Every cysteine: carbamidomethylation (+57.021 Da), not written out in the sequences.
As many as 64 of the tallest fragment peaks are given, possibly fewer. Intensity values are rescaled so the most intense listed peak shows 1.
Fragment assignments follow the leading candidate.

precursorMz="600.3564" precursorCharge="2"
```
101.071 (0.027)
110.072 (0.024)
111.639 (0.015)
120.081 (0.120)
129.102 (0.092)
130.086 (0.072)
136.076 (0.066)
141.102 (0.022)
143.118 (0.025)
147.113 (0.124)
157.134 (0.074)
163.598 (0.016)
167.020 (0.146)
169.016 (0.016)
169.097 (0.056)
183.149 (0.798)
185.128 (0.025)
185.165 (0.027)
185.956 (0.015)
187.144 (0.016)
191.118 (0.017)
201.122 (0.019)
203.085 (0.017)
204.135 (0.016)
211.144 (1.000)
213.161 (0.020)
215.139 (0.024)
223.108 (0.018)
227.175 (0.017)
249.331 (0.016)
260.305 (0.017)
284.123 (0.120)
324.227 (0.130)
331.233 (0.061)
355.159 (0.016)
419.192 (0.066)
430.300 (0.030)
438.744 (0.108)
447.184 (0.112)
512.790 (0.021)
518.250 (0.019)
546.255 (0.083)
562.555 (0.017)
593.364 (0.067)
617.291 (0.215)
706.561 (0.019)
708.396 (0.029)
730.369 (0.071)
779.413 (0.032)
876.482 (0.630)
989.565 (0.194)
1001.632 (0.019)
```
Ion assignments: y1 +K = 147.113 | y3 +AI = 331.233 | y4 +V = 430.300 | y5 +Y = 593.364 | y6 +D = 708.396 | y8 +PA = 876.482 | y8(2+) = 438.744 | y9 +I = 989.565 | b2 +PI = 211.144 | b3 +I = 324.227 | y1-18 = 129.102 | y1-17 = 130.086 | a2 = 183.149 | int(PA-28) = 141.102 | int(AI-28) = 157.134 | int(PA) = 169.097 | int(AI) = 185.128 | int(II) = 227.175 | int(PAD) = 284.123 | int(PADY) = 447.184 | int(PADYV) = 546.255 | int(PADYVA) = 617.291 | Y immonium = 136.076
Assignment: PIIPADYVAIK - 0.99
Mods: none
Elemental formula: C58H94N12O15
Calculated monoisotopic mass: 1198.6962 Da
Mass error: +1.7 ppm
Share of listed intensity explained: 82%
Source protein: Carbamoyl-phosphate synthase [ammonia], mitochondrial (CPS1, P31327)
Observed mass: 1198.698 Da

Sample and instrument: Sample origin: Homo sapiens. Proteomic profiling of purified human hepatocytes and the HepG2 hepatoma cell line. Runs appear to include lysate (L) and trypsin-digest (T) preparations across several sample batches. Fragmentation | HCD.